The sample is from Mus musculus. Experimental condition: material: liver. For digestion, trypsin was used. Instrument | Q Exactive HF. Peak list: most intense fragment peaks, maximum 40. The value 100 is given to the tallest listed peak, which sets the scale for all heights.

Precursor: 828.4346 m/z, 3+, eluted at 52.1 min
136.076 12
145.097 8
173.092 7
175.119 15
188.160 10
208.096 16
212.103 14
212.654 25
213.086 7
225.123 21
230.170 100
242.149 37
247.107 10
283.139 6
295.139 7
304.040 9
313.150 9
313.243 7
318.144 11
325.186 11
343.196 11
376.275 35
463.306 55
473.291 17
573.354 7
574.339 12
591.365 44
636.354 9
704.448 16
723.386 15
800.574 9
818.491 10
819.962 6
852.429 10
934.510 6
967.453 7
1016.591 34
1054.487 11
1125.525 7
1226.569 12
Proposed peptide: LQTASDESYK(tmt)DPTNIQSK(tmt)
Reliability: 90%
Other candidates: none
Elemental formula: C101[13C]8H177N25[15N]2O38; Calculated mass: 2482.2957 Da; Explained intensity: 72%; Bond coverage: 9 of 17; Protein: Spectrin alpha chain, non-erythrocytic 1 (Sptan1, P16546); Precursor neutral mass: 2482.282 Da; Order not shown by the fragments: L1-Q2, A4-D6, E7-D11, P12-T13
Interpreted peaks:
230.170  intact tag
463.306  y(2)
591.365  y(3)
242.149  b(2)
376.275  y(1)
1016.591  y(7)
225.123  b(2)-NH3
473.291  K(tmt)D internal
704.448  y(4)
723.386  SYK(tmt)D internal
136.076  imm(Y)
574.339  y(3)-NH3
325.186  b(3)-H2O
343.196  b(3)
818.491  y(5)
313.150  PTN internal
636.354  YK(tmt)D internal
145.097  TA-CO internal
213.086  DP internal
173.092  TA internal
295.139  PTN-H2O internal
573.354  y(3)-H2O
934.510  y(12)++